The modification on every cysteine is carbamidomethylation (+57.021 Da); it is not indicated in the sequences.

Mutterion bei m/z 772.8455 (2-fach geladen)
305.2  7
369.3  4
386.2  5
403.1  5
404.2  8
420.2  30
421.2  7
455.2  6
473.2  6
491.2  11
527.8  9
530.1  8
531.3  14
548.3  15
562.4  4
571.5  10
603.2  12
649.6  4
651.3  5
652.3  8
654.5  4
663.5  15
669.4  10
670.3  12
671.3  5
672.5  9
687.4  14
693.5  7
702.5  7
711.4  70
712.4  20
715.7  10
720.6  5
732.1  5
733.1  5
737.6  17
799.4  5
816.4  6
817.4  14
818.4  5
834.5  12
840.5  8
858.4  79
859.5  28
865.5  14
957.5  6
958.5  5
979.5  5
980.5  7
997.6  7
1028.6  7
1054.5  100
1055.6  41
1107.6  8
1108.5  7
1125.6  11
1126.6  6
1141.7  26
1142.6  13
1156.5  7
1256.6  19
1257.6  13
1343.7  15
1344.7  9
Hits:
1. NSSDSPVFYQN[+0.9840]GTK [high]
Chemical formula: C66H97N17O26
Calculated monoisotopic mass: 1543.6791 Da
Intensity explained: 82%
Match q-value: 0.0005
Species: Mesomycoplasma hyopneumoniae
Neutral mass: 1543.676 Da
Stretches of unproven order: N1-S2, G12-K14
Peaks accounted for: y3 at 305.2, b4-H2O at 386.2, y4-NH3 at 403.1, b4 at 404.2, y4 at 420.2, y4 iso1 at 421.2, b5-H2O at 473.2, b5 at 491.2, y9^2 at 527.8, y5-NH3 at 531.3, y5 at 548.3, y10^2 at 571.5, y12-H2O^2 at 663.5, b7-H2O at 669.4, b7-NH3 at 670.3, b7-NH3 iso1 at 671.3, y12^2 at 672.5, b7 at 687.4, y6 at 711.4, y6 iso1 at 712.4, b8-H2O at 816.4, b8-NH3 at 817.4, b8-NH3 iso1 at 818.4, b8 at 834.5, y7-H2O at 840.5, y7 at 858.4, y7 iso1 at 859.5, y8 at 957.5, b9-H2O at 979.5, b9-NH3 at 980.5, b9 at 997.6, y9 at 1054.5, y9 iso1 at 1055.6, b10-H2O at 1107.6, b10 at 1125.6, b10 iso1 at 1126.6, y10 at 1141.7, y10 iso1 at 1142.6, y11 at 1256.6, y11 iso1 at 1257.6, y12 at 1343.7, y12 iso1 at 1344.7

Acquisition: Species in the dataset: Mesomycoplasma hyopneumoniae 232 and Mycoplasma feriruminatoris. Washed cell pellets lysed in urea or SDS (FASP) buffer, reduced, alkylated, digested with Lys-C then trypsin, C18 desalted; nanoLC C18 120 min gradient on LTQ-Orbitrap Velos Pro, positive DDA top-20 CID. Experimental condition: strain: 232; material: cells; medium: Hayflick medium without glucose with 0.5% sodium pyruvate; time: 48 h growth. Digestion: trypsin. The peptide ions were fragmented by CID; the mass spectrometer was LTQ Orbitrap Velos. MS2 resolution: low (0.5 m/z tolerance).